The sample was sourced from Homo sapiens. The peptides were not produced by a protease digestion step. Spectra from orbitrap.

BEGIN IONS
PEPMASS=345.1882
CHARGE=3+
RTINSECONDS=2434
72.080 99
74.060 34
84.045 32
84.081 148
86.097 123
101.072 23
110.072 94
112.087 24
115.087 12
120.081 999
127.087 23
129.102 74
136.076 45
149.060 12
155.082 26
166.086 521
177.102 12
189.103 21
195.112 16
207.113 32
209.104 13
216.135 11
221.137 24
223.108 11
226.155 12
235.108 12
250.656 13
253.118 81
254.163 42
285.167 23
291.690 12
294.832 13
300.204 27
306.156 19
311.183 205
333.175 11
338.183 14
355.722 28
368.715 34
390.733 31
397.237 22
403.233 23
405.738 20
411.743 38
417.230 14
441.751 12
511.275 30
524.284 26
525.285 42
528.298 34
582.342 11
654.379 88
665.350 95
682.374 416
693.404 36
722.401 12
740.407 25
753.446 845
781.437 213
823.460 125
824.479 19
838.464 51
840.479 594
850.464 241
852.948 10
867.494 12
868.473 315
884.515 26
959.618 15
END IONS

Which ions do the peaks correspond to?
72.08 is immonium V; 84.05 is immonium Q-NH3; 101.07 is immonium Q; 112.09 is immonium R-NH3; 120.08 is immonium F; 127.09 is PG-CO internal; 155.08 is PG internal; 166.09 is y_1; 221.14 is b_3++; 235.11 is y_2-H2O; 253.12 is y_2; 285.17 is b_2; 333.18 is b_6-NH3++; 511.28 is b_4-NH3; 528.30 is b_4; 654.38 is a_6; 665.35 is b_6-NH3; 682.37 is b_6; 753.45 is a_7; 781.44 is b_7; 840.48 is a_8; 850.46 is b_8-H2O; 868.47 is b_8

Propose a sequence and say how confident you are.
RQRSPGVSF [confident, 99%]

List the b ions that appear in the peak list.
b2, b3, b4, b6, b7 and b8.

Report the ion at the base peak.
Peak m/z 120.081 -> immonium F: the immonium ion of phenylalanine.